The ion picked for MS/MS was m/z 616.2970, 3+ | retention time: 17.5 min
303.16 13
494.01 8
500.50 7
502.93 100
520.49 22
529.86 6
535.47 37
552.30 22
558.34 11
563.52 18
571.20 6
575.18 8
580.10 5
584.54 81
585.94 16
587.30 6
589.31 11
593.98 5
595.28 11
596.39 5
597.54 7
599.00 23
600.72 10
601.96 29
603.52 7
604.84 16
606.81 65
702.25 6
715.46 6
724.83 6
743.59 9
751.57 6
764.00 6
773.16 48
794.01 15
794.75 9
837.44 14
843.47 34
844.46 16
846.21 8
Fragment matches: 303.16 = y3 +GAR; 502.93 = y10^2; 535.47 = y16^3; 843.47 = b8; 773.16 = b15^2; 764.00 = b15-H2O^2; 558.34 = b11^2 or b17^3; 844.46 = b8+i
Best hit: [+57.0215]-GETGLRGDTGNTGRDGAR, unlikely, 25%; or GE[+57.0215]TGLRGDTGNTGRDGAR, unlikely, 5%

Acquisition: Sample species: Mus musculus. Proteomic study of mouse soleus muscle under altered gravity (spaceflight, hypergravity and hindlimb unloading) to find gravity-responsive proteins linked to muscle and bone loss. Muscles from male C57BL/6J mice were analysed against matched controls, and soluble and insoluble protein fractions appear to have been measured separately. The protease here was trypsin. The mass spectrometer used for acquisition was LTQ Orbitrap Elite. Low-resolution MS/MS; allow 0.5 m/z on fragment masses.